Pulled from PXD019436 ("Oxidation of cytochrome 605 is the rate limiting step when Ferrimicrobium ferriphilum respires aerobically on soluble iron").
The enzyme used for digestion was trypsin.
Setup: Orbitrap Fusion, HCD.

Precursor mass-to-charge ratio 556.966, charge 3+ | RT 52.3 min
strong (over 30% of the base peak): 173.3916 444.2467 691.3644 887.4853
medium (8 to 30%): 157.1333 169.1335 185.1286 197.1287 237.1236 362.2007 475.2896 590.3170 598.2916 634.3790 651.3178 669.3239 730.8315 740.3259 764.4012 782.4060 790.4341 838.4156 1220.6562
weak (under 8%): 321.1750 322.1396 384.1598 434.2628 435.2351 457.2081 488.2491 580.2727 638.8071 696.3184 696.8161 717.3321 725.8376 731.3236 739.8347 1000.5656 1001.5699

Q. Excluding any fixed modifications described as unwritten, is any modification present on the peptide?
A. No.

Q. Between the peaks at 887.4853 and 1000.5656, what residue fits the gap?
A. Peak-to-peak difference 113.0803; matches leucine or isoleucine (L/I), residue mass 113.0841.

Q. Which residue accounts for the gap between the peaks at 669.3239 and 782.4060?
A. The interval measures 113.0821 and matches leucine or isoleucine (L/I), residue mass 113.0841.

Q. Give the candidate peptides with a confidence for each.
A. {"AITYGYLPVTDLSQK": "very high, 99%"}

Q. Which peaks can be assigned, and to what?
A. a2 (157.13) | int(PV-CO) (169.13) | b2 (185.13) | int(PV) (197.13) | int(TYG) (322.14) | y3 (362.20) | y8-H2O++ (435.24) | y8++ (444.25) | y4 (475.29) | b5-H2O (488.25) | y5 (590.32) | b6-H2O (651.32) | b6 (669.32) | y6 (691.36) | b7-H2O (764.40) | b7 (782.41) | y7 (790.43) | y8 (887.49) | y9 (1000.57) | y9 isotope (1001.57) | y11 (1220.66)

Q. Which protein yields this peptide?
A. Periplasmic oligopeptide-binding protein (oppA, A0A0D8FXN5), residues 318 to 332.